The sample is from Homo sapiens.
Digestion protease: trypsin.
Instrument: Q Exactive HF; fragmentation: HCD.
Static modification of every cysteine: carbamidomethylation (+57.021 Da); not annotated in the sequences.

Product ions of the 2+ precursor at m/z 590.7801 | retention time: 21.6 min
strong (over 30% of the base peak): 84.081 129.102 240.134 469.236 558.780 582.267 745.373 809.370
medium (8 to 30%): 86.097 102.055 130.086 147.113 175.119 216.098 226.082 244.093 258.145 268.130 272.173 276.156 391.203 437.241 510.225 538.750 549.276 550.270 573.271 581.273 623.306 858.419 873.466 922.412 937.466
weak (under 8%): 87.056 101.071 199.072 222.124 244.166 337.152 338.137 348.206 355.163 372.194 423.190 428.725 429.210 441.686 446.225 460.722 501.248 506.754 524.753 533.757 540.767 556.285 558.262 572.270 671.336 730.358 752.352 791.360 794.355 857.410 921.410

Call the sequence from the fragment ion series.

Precursor m/z = 590.7801, charge = 2+, neutral mass = 1179.546 Da.

Reading the y ions from the C-terminus, with water plus a proton (19.018) as the start:
y1 147.113: +128.095 = K
y2 276.156: +129.043 = E
y3 423.190: +147.034 = M(+15.99)
y4 510.225: +87.035 = S
y5 623.306: +113.081 = L/I
y6 752.352: +129.046 = E
y7 809.370: +57.018 = G
y8 937.466: +128.096 = K
End of the y ladder to MH+: 243.09 = possibly D + Q, or E + N, or G + W

b series from the N-terminal end, starting value H+ (1.007):
b2 244.093: +243.086 = possibly D + Q, or E + N, or G + W
b4 429.210: +185.117 = possibly G + K
b6 671.336: +242.126 = possibly E + L/I, or K + N

Partial sequence: (243.086 Da)KGELSM(ox)EK. Each L may be isoleucine.

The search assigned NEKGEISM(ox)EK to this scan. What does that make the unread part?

243.086: NE, 243.086 by calculation
The whole peptide comes to 1179.544 Da, against 1179.546 measured.

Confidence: firm, 99%
Fragment annotation:
y1-H2O: 129.102
y7: 809.370
precursor-CH4SO²⁺: 558.780
y8²⁺: 469.236
y7-CH4SO: 745.373
imm. K-NH3: 84.081
precursor-NH3²⁺: 582.267
a2: 216.098
y8: 937.466
b2: 244.093
y1: 147.113
y4: 510.225
y8-CH4SO: 873.466
y5: 623.306
y2-H2O: 258.145
b2-H2O: 226.082
imm. E: 102.055
y2: 276.156
imm. L/I: 86.097
y1-NH3: 130.086
y6: 752.352
y9-H2O²⁺: 524.753
y4-CH4SO: 446.225
y9²⁺: 533.757
y8-NH3²⁺: 460.722
a1: 87.056
y3: 423.190
b6: 671.336
b3-NH3: 355.163
y7-H2O: 791.360
b4: 429.210